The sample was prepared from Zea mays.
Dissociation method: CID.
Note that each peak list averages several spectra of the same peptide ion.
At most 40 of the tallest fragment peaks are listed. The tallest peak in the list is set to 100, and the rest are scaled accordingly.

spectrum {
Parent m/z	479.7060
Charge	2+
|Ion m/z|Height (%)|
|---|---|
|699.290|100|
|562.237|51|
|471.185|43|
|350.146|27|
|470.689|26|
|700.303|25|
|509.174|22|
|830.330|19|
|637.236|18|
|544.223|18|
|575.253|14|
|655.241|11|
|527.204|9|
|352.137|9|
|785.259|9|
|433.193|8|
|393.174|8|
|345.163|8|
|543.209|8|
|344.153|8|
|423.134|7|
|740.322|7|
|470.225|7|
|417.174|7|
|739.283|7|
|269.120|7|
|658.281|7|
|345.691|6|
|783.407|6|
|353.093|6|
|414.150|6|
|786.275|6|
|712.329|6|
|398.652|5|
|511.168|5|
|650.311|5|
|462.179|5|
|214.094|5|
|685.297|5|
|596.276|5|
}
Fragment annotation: {"433.193": "y3", "562.237": "y4", "699.290": "y5", "350.146": "y5²⁺", "830.330": "y6", "655.241": "b5", "544.223": "y4-H2O", "509.174": "b4-NH3", "637.236": "b5-H2O", "470.689": "parent-H2O²⁺", "471.185": "parent-NH3²⁺", "700.303": "y5 13C"}
Peptide call: QMHEEER
Estimated probability: 0.99
Chemical formula: C37H59N13O15S
Cleavages seen: 5 of 6
Order not fixed by the main ion series: E6-R7